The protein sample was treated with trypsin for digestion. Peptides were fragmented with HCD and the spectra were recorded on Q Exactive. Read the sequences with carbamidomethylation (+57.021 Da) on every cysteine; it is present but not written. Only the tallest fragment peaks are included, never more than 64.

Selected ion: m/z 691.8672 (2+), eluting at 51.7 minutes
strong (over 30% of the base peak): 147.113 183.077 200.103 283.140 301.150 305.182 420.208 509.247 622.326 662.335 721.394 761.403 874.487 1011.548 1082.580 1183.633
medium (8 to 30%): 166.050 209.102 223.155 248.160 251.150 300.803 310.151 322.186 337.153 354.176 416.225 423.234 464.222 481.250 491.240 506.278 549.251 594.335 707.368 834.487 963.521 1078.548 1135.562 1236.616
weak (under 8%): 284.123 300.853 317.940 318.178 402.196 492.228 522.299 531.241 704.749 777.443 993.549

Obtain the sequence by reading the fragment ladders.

The precursor's neutral mass is 1381.720 Da, given m/z 691.8672 and charge 2+.

Reading from the C-terminal end, the y series starts at water plus a proton (19.018):
y1 147.113: +128.095 = K
y2 248.160: +101.047 = T
y3 305.182: +57.022 = G
y4 420.208: +115.026 = D
y5 549.251: +129.043 = E
y6 662.335: +113.084 = L/I
y7 761.403: +99.068 = V
y8 874.487: +113.084 = L/I
y9 1011.548: +137.061 = H
y10 1082.580: +71.032 = A
y11 1183.633: +101.053 = T
Taking the last y ion from MH+ leaves 199.09 = a mass that would fit A + Q

Take a proton (1.007) as the start and read the b series from the N-terminus:
b2 200.103: +199.096 = a mass that would fit A + Q
b3 301.150: +101.047 = T
b5 509.247: +208.097 = a mass that would fit A + H
b6 622.326: +113.079 = L/I
b7 721.394: +99.068 = V
b8 834.487: +113.093 = L/I
b9 963.521: +129.034 = E
b10 1078.548: +115.027 = D
b11 1135.562: +57.014 = G
b12 1236.616: +101.054 = T
Step from the last b ion to MH+ less water: 128.10 = K

That gives [199.096 Da]TAHLVLEDGTK; these steps do not settle the rest. Read L as L or I.

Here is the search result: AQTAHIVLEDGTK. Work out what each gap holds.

199.096 = AQ (calculated 199.096)
Peptide mass: 1381.720 Da (calculated).

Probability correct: 0.99
Explained peaks:
* 147.113 = y1
* 183.077 = b2-NH3
* 200.103 = b2
* 209.102 = internal AH
* 223.155 = internal HI-CO
* 248.160 = y2
* 251.150 = internal HI
* 283.140 = b3-H2O
* 284.123 = b3-NH3
* 301.150 = b3
* 305.182 = y3
* 310.151 = internal TAH
* 322.186 = internal AHI
* 354.176 = b4-H2O
* 402.196 = y4-H2O
* 420.208 = y4
* 423.234 = internal TAHI
* 481.250 = a5
* 491.240 = b5-H2O
* 492.228 = b5-NH3
* 506.278 = y9++
* 509.247 = b5
* 531.241 = y5-H2O
* 549.251 = y5
* 594.335 = a6
* 622.326 = b6
* 662.335 = y6
* 721.394 = b7
* 761.403 = y7
* 834.487 = b8
* 874.487 = y8
* 963.521 = b9
* 993.549 = y9-H2O
* 1011.548 = y9
* 1078.548 = b10
* 1082.580 = y10
* 1135.562 = b11
* 1183.633 = y11
* 1236.616 = b12